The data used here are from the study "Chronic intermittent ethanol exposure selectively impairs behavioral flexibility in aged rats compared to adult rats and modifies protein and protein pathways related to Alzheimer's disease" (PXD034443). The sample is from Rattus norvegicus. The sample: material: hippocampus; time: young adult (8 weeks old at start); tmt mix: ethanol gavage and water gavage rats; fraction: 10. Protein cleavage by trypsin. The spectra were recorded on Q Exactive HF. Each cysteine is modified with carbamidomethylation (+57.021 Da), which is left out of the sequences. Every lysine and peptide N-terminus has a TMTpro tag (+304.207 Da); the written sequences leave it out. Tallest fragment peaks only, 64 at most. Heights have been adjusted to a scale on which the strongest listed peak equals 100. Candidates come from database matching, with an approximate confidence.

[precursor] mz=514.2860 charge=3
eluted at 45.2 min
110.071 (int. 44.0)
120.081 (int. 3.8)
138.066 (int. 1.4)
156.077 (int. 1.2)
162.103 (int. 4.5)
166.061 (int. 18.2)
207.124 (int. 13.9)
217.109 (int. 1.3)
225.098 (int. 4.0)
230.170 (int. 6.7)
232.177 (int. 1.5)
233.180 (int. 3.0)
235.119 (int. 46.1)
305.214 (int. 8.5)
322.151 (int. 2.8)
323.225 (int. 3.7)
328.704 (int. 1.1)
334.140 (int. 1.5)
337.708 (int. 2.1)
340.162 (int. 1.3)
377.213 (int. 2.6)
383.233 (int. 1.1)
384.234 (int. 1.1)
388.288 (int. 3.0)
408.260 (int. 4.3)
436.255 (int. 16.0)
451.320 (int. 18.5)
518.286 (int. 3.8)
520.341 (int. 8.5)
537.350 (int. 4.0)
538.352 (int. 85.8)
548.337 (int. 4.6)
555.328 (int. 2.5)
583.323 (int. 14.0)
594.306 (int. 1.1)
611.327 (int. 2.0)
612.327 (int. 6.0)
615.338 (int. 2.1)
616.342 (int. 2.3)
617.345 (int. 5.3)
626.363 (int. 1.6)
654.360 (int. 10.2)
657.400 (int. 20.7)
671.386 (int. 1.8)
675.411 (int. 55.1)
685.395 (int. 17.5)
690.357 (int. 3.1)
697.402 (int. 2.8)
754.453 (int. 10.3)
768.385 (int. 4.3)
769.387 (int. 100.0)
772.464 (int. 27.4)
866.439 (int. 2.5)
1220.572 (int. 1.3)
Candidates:
#1 MFADPHSK [secure]
Modifications: only the fixed ones
Molecular formula: C57[13C]14H111N13[15N]4O18S
Calculated monoisotopic mass: 1539.8365 Da
Precursor mass error: -0.2 ppm
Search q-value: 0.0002
Protein's organism: Rattus norvegicus
Precursor neutral mass: 1539.836 Da
Marked peaks: b4 at 769.387; y2 at 538.352; y3 at 675.411; internal PH at 235.119; imm H at 110.071; y4 at 772.464; y3-H2O at 657.400; y1 at 451.320; b1 at 436.255; b2 at 583.323; internal PH-CO at 207.124; y4-H2O at 754.453; b3 at 654.360; intact tag at 305.214; y2-H2O at 520.341; a1 at 408.260; internal HS at 225.098; imm F at 120.081; internal PHS at 322.151; b5 at 866.439; a2 at 555.328; a3 at 626.363; internal FAD at 334.140